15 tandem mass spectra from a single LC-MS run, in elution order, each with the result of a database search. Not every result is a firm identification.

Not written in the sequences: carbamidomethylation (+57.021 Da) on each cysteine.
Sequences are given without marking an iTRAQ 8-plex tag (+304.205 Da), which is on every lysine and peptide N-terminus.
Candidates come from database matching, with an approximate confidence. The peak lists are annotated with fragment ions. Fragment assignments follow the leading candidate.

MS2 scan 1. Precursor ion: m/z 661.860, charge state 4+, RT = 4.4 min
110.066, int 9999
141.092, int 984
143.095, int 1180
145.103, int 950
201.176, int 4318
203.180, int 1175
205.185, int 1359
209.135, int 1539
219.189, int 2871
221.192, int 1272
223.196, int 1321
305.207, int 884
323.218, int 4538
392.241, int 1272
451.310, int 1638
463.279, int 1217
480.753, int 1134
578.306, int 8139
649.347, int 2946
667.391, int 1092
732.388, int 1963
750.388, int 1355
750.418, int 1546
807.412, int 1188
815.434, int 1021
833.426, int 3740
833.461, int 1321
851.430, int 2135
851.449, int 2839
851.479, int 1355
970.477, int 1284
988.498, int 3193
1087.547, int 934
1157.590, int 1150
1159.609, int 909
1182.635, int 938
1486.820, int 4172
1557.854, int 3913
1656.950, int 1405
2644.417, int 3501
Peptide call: unknown
Measured neutral mass: 2643.411 Da

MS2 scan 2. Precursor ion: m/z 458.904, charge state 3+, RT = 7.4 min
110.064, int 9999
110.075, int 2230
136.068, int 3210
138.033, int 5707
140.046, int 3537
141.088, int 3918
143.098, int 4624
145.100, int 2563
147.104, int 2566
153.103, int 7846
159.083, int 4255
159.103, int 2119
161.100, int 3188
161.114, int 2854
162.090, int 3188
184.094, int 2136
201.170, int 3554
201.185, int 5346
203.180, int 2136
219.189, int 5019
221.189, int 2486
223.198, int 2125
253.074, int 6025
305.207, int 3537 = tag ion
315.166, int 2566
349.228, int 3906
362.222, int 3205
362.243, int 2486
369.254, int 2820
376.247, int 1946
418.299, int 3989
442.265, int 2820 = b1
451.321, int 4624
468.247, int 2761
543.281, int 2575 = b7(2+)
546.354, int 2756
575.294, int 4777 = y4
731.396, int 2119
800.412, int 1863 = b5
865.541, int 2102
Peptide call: HSDGVWVDR (confidence 45%)
Measured neutral mass: 1373.690 Da

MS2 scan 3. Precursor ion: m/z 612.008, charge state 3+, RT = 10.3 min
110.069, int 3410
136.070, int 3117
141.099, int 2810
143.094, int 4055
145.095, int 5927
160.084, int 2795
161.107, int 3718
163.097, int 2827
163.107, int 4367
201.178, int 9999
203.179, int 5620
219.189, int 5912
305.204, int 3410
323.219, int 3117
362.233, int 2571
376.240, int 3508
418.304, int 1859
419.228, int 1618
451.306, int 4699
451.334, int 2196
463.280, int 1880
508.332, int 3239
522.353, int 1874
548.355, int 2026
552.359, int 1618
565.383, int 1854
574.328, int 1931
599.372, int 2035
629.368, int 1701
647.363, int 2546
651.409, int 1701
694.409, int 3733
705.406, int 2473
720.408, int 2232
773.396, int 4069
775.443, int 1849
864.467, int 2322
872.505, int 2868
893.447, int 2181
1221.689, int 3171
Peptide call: none found
Measured neutral mass: 1833.002 Da

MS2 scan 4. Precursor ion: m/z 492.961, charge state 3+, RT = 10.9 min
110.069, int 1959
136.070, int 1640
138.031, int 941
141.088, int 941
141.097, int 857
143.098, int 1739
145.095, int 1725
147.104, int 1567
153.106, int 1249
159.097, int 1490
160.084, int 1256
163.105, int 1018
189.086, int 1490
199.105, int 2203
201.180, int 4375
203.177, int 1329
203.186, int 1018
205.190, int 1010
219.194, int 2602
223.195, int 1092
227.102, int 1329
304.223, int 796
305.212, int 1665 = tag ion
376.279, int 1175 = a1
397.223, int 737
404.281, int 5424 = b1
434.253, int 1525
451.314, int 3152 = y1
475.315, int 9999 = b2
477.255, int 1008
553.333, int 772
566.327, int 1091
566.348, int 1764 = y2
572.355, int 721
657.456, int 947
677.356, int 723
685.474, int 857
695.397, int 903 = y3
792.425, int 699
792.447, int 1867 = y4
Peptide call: VAPLPEDK (confidence 85%)
Mods: only the fixed ones; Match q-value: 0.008; Measured neutral mass: 1475.861 Da

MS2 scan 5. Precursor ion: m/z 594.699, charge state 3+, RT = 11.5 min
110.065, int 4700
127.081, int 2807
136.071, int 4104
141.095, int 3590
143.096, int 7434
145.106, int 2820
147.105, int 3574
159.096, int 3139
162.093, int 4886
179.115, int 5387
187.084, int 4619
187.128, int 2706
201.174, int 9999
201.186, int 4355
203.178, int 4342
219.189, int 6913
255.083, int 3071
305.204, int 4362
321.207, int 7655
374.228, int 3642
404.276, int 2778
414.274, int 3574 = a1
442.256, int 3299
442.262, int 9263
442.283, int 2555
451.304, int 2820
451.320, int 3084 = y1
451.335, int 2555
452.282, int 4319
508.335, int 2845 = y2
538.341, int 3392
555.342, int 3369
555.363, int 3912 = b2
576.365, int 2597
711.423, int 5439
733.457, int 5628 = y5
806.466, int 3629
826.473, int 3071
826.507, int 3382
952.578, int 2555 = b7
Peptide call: HIVGLAGPPGAGK (confidence 60%)
Measured neutral mass: 1781.075 Da

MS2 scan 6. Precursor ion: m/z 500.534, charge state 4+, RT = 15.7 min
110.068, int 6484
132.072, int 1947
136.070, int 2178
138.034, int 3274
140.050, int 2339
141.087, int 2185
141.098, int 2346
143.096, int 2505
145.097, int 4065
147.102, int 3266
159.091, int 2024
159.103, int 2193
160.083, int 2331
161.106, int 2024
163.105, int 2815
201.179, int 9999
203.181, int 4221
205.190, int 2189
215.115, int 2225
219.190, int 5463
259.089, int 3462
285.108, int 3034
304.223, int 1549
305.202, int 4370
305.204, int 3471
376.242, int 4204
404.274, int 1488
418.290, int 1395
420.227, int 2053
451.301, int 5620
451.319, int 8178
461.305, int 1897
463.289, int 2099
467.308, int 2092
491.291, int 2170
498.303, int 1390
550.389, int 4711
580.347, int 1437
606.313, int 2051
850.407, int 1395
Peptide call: no confident match
Measured neutral mass: 1998.107 Da

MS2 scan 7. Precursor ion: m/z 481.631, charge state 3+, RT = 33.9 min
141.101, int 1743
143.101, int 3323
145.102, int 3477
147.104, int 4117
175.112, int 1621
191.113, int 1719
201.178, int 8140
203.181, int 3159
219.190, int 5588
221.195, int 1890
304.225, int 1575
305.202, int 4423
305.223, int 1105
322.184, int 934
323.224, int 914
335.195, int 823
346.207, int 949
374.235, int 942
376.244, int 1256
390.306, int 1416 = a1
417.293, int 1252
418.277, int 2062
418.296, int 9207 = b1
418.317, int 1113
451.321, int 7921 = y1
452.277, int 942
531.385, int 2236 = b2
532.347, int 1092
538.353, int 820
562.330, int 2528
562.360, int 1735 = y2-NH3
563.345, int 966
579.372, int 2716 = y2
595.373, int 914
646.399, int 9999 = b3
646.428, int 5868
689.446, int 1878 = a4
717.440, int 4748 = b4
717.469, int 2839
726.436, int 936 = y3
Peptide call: LLDAFQK (confidence 90%)
Mods: only the fixed ones; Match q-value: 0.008; Measured neutral mass: 1441.871 Da

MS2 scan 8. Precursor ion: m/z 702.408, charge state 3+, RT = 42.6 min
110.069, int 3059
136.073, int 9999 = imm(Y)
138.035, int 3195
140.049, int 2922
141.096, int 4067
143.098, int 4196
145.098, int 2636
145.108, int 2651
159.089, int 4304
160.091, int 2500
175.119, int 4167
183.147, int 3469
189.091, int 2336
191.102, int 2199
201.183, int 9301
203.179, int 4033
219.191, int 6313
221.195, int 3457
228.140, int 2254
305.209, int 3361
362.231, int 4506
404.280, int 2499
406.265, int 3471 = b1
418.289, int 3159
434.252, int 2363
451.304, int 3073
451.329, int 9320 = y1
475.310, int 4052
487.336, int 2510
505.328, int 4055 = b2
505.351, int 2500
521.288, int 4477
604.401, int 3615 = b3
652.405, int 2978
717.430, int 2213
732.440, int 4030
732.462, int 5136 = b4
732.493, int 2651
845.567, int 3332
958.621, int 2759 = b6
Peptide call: TVVQLLYFEQEK (confidence 55%)
Measured neutral mass: 2104.202 Da

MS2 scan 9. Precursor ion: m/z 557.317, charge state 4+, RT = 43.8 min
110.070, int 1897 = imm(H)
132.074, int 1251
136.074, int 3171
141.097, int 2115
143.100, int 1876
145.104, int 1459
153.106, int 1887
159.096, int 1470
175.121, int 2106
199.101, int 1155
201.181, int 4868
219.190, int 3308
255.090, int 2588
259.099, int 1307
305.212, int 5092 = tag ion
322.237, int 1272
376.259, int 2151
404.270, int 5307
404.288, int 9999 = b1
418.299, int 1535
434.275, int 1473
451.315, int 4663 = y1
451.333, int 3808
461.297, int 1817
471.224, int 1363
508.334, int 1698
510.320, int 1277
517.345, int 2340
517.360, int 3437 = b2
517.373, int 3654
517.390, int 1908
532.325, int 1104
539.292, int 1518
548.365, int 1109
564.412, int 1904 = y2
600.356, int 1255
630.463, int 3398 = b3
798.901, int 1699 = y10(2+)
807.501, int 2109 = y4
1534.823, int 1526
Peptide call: VLIFFDDHQNELK (confidence 90%)
Mods: only the fixed ones; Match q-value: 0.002; Measured neutral mass: 2225.239 Da

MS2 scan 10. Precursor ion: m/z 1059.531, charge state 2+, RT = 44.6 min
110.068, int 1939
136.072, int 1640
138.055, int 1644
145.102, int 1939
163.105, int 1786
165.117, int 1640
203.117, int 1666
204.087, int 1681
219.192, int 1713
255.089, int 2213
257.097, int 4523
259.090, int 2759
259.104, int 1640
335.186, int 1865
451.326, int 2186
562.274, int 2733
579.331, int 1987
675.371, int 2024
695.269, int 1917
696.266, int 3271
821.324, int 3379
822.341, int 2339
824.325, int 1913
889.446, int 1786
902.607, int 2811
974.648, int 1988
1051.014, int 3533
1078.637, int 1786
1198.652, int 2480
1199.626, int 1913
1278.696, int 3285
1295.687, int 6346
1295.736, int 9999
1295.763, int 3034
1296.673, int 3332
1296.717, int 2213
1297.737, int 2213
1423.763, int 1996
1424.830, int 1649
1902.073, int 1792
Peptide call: none found
Measured neutral mass: 2117.047 Da

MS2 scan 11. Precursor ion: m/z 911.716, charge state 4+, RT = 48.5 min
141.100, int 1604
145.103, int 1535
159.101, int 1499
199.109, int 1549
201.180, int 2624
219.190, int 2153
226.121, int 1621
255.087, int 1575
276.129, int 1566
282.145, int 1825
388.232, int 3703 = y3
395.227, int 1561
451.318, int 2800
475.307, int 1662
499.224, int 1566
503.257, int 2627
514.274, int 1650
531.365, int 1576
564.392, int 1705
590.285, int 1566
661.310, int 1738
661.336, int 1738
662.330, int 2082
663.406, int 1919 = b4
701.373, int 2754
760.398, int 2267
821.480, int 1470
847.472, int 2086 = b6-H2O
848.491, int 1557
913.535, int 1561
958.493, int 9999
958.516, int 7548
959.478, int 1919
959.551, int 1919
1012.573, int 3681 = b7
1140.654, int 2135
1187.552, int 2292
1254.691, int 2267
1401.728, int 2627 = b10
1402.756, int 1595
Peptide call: GLTSTTFQNFPLSFDEPQASDVPTVASNNVR (confidence 50%)
Measured neutral mass: 3642.835 Da

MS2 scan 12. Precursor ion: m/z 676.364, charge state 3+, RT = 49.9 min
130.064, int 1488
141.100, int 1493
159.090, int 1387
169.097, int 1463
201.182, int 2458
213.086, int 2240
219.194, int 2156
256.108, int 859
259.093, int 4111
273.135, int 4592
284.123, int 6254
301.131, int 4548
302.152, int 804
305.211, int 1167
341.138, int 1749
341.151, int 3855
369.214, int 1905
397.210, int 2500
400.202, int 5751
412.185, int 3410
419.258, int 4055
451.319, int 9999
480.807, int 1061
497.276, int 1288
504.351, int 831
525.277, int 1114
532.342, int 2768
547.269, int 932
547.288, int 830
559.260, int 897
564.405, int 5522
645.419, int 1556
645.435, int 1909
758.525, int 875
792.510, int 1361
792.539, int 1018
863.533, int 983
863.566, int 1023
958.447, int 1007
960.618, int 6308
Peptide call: no peptide assigned
Measured neutral mass: 2026.070 Da

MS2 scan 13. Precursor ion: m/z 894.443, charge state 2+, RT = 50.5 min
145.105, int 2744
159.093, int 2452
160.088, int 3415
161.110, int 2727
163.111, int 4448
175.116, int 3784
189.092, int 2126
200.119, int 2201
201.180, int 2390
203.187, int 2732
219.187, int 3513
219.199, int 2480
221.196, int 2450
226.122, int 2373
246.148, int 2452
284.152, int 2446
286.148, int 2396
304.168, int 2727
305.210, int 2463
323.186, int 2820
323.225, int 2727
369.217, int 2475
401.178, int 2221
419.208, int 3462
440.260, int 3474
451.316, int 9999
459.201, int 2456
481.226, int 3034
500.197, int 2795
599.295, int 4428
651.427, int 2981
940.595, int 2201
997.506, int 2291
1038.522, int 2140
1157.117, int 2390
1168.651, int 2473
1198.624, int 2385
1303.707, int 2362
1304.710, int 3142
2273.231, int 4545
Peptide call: unassigned
Measured neutral mass: 1786.871 Da

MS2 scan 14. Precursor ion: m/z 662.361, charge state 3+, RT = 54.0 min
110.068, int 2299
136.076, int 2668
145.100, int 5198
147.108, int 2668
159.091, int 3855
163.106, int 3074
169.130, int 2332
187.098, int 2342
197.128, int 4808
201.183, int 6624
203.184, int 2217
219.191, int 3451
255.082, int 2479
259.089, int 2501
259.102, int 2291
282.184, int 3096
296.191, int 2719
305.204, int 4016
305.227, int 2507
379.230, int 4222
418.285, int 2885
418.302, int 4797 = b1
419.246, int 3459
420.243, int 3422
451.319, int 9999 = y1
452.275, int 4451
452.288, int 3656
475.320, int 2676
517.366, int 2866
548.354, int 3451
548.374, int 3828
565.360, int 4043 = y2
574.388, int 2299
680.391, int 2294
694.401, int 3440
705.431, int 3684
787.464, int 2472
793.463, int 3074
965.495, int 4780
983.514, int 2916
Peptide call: INHTNM[Oxidation]NTSSNK (confidence 15%) / AGWLPADDGSYPK (confidence 10%)
The evidence is split between these peptides.
Measured neutral mass: 1984.061 Da

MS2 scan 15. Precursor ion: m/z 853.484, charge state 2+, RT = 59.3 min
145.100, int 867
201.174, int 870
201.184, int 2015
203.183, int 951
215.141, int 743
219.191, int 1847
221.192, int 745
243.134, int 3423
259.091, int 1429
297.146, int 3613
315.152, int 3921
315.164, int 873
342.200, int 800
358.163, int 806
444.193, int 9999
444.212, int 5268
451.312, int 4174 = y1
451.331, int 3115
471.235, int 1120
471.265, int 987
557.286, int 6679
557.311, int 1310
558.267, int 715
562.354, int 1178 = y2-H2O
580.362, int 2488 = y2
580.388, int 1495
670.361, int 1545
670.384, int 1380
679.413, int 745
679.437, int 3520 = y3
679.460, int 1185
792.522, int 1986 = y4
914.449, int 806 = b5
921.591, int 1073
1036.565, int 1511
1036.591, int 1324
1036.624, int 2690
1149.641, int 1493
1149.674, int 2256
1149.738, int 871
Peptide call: MPDHELVEK (confidence 60%) / MPHDELVEK (confidence 5%)
The order of two neighbouring residues is in doubt.
Measured neutral mass: 1704.953 Da

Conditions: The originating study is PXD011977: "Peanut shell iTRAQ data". Taxonomy: Arachis hypogaea. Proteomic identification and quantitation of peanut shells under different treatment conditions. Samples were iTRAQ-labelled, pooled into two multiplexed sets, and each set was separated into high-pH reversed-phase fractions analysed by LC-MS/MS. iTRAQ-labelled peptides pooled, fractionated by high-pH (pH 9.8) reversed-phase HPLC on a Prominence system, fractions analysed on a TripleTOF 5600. Recorded for this sample: run type: fraction series; material: shell; extract: high-pH reversed-phase peptide fraction; itraq channels: mixed treatment conditions. Enzymatic digestion was performed using trypsin. The mass spectrometer was TripleTOF 5600.